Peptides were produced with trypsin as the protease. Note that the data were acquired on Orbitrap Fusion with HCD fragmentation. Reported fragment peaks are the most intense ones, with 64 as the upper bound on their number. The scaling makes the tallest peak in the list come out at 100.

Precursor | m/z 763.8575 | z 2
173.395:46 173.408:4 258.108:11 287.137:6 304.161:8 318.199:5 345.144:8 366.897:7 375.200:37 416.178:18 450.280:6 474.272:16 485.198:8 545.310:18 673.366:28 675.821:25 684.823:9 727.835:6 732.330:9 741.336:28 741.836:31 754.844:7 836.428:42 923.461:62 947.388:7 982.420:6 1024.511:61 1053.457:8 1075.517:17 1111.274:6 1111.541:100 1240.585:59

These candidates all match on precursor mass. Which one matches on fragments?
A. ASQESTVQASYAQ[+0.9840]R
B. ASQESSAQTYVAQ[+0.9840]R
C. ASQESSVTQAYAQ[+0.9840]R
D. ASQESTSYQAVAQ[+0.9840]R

Result: D, ASQESTSYQAVAQ[+0.9840]R.

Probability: 0.98
Interpreted peaks:
304.16: y2
375.20: y3
474.27: y4
545.31: y5
673.37: y6
836.43: y7
923.46: y8
1024.51: y9
1111.54: y10
1240.59: y11
684.82: y12++
287.14: b3
416.18: b4
982.42: b9
1053.46: b10
675.82: y12-H2O++
485.20: b5-H2O
754.84: prec-H2O++
258.11: internal QE
345.14: internal SQE